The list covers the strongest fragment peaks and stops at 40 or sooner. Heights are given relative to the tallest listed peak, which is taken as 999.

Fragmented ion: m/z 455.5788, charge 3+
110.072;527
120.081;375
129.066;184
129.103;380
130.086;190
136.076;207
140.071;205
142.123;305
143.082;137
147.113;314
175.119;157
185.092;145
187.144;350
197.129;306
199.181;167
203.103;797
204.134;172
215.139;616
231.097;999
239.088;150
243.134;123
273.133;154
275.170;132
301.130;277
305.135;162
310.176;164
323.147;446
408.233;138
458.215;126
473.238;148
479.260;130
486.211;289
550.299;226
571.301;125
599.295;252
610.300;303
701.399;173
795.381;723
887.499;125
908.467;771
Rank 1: ITEIIGQHYYK
P(correct): 0.99
Runners-up: none close
Modifications: none; Molecular formula: C64H97N15O18; Calculated monoisotopic mass: 1363.7136 Da; Precursor mass error: +0.7 ppm; Explained intensity: 49%; Cleavages seen: 7 of 10; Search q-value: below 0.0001; Protein match: Asparagine synthetase domain-containing protein (FUT82_08570, A0A0B7GPN4); Observed mass: 1363.715 Da
Explained peaks: y1 = 147.11, y2 = 310.18, y3 = 473.24, y4 = 610.30, y6 = 795.38, y7 = 908.47, b2 = 215.14, y1-H2O = 129.10, y1-NH3 = 130.09, b2-H2O = 197.13, a2 = 187.14, GQH internal = 323.15, GQHY internal = 486.21, H immonium = 110.07, Y immonium = 136.08

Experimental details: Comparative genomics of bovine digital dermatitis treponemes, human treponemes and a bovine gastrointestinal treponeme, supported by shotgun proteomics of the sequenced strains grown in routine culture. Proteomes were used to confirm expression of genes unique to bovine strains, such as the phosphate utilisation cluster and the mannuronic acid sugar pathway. Experimental condition: material: cell pellet. Proteins were subjected to digestion with trypsin. Mass spectrometer used: Q Exactive.